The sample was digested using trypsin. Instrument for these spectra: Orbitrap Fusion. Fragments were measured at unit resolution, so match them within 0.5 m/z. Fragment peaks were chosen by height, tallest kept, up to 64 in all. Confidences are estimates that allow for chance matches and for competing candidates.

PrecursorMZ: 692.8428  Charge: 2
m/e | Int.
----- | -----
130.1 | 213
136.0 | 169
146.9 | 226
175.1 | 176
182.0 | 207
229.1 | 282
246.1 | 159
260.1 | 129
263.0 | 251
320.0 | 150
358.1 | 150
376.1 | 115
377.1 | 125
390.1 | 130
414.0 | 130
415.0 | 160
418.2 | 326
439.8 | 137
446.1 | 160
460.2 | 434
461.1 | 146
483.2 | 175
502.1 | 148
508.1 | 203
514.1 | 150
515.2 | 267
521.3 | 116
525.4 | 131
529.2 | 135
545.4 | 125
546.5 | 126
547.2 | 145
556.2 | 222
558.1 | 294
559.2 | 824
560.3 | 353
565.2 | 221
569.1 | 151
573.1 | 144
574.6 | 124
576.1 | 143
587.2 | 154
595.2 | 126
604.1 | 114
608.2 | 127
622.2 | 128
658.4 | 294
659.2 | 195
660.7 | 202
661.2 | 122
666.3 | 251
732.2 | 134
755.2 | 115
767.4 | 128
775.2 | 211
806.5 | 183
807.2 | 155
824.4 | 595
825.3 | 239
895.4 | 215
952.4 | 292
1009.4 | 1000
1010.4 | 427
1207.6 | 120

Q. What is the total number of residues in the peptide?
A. Length: 14 residues.

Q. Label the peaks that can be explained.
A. 146.9: y1+, 260.1: y2+, 418.2: y4+, 565.2: y5+, 666.3: y6+, 767.4: y7+, 824.4: y8+, 895.4: y9+, 952.4: y10+, 1009.4: y11+, 229.1: b2+, 376.1: b3+, 358.1: b3-H2O+, 825.3: y8+ isotope, 1010.4: y11+ isotope

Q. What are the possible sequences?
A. IDM[Oxidation]GGAGTTFGTIK (99%)

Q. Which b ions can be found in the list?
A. b2 and b3.